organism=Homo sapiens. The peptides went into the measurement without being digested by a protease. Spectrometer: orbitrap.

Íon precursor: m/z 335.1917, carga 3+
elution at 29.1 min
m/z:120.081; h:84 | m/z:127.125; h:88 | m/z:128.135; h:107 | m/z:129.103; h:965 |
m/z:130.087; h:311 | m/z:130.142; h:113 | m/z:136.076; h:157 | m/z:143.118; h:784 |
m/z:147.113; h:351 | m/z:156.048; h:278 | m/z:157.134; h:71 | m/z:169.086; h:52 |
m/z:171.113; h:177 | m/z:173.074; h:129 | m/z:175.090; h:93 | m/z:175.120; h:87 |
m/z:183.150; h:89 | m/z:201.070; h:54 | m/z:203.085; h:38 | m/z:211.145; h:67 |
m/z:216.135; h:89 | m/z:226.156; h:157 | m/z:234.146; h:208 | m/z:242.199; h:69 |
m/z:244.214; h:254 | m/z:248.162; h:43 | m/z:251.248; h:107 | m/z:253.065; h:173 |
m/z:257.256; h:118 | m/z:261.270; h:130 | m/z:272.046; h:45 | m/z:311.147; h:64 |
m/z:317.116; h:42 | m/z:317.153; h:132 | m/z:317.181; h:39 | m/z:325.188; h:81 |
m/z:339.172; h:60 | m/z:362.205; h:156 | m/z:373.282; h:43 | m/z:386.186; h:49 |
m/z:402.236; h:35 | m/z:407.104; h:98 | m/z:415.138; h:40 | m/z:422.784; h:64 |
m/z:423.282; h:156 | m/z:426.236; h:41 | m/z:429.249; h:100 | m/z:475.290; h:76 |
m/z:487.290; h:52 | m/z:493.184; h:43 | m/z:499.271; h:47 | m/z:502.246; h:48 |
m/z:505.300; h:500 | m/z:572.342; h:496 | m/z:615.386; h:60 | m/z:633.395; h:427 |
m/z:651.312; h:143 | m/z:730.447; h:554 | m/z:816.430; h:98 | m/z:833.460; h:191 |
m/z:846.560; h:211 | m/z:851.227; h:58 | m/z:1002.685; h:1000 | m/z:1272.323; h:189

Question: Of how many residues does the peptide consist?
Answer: A total of 10 residues.

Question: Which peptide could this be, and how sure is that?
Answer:
1. AVCPKGITSK, probability 0.99

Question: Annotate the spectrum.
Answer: 129.103 y1-H2O | 130.087 y1-NH3 | 143.118 a2 | 147.113 y1 | 171.113 b2 | 216.135 y2-H2O | 234.146 y2 | 317.181 y3-H2O | 386.186 internal-CPKG | 487.290 y5-H2O | 499.271 b5 | 505.300 y5 | 615.386 y6-H2O | 633.395 y6 | 730.447 y7 | 816.430 y8-NH3 | 833.460 y8

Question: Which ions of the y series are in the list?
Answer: y1, y2, y5, y6, y7 and y8.

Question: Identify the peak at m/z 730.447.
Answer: The peak at m/z 730.447 is y7: the last 7 residues (PKGITSK), charge 1+.

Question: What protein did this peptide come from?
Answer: Transforming growth factor beta-3 proprotein (TGFB3, P10600), residues 121 to 130.